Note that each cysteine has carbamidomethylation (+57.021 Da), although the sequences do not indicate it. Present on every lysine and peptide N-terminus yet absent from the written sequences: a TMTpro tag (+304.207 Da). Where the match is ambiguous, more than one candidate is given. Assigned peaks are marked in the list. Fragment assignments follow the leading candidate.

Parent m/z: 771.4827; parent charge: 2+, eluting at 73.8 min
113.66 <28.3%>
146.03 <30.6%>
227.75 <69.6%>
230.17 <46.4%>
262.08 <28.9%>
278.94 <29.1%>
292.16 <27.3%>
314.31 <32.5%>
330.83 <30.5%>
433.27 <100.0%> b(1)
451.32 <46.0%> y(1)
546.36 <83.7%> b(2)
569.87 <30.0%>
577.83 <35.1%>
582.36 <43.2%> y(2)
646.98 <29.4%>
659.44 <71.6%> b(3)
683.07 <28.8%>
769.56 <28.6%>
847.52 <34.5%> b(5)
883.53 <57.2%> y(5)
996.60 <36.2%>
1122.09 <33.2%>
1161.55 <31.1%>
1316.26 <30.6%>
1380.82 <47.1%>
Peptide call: QLLSTIMK
Chance of being right: 0.99
Alternatives: none
Chemical formula: C57[13C]14H126N12[15N]4O18S
Theoretical neutral mass: 1540.9508 Da
Explained intensity: 40%
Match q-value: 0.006
From protein: Nucleolar protein 11 (NOL11, Q9H8H0)
Location: 400-407
Species: Homo sapiens

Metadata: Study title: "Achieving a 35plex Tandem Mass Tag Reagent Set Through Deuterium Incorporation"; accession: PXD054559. Species sampled: Homo sapiens. Conditions of this sample: material: cells. Peptides were produced with trypsin as the protease. Frag. method: HCD.